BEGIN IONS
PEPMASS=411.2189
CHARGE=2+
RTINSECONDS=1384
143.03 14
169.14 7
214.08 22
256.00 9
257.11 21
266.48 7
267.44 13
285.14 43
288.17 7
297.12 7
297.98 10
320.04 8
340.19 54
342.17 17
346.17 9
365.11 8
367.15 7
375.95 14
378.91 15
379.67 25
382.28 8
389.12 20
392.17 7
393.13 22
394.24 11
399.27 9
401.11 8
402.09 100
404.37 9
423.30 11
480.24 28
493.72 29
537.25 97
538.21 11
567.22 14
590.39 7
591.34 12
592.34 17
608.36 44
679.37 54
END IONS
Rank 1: AAAAGGFTR, probability 0.99
Elemental formula: C35H56N12O11; Mass error: +5.0 ppm; Explained intensity: 65%; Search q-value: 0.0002; From protein: Dihydroorotase (BAE27_09790, A0A1E7YLF6); Observed mass: 820.423 Da; Residues whose order the peaks leave open: F7-R9
Identified fragments: {"143.03": "b(2)", "214.08": "b(3)", "257.11": "a(4)", "285.14": "b(4)", "340.19": "y(7)++", "342.17": "b(5)", "375.95": "y(8)++", "399.27": "b(6)", "402.09": "precursor-H2O++", "423.30": "y(3)", "480.24": "y(4)", "537.25": "y(5)", "538.21": "y(5) iso1", "590.39": "y(6)-H2O", "608.36": "y(6)", "679.37": "y(7)"}

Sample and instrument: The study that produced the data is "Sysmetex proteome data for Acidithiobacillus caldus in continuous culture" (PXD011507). The material is from Acidithiobacillus caldus. Reference proteome of the acidophilic sulfur-oxidising bacterium Acidithiobacillus caldus grown axenically in continuous culture, part of a biomining project studying planktonic and biofilm cells of single and mixed acidophile cultures on chalcopyrite. Protease for the digest: trypsin. Recorded with CID fragmentation (instrument: LTQ Orbitrap Elite). Fragment masses are of low resolution, good to about 0.5 m/z.